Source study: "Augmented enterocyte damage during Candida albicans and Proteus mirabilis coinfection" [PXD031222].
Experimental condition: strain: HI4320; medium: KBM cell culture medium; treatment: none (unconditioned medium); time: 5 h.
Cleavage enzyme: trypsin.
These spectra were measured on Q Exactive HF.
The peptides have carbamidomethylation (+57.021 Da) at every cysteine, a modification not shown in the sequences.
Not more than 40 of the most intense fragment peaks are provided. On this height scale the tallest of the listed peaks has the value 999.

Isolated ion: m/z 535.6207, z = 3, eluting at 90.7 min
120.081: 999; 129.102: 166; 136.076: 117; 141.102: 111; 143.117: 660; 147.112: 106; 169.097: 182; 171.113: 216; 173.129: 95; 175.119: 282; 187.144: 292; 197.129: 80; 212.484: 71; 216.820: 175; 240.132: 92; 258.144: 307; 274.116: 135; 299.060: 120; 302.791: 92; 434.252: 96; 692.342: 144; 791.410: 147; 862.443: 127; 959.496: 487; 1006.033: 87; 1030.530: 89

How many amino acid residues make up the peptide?
15 residues in total.

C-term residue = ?
It is arginine (R).

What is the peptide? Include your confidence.
- AVFSGLAPAVEEMKR 99%

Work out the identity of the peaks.
y1 +R 175.12, y3 +MK 434.25, y5 +EE 692.34, y6 +V 791.41, y7 +A 862.44, y8 +P 959.50, y9 +A 1030.53, b2 +AV 171.11, a2 143.12, internal-AP-CO 141.10, internal-AP 169.10, internal-APA 240.13, internal-SGL 258.14, imm F 120.08

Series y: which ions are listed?
y1, y3, y5, y6, y7, y8 and y9.

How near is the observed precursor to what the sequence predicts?
+0.7 ppm, based on a calculated m/z of 535.6203.

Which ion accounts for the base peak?
m/z 120.081 is assigned as imm F, that is, the immonium ion of phenylalanine.

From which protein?
Pyridoxine 5'-phosphate synthase (pdxJ, B4F044, Proteus mirabilis), residues 222 to 236.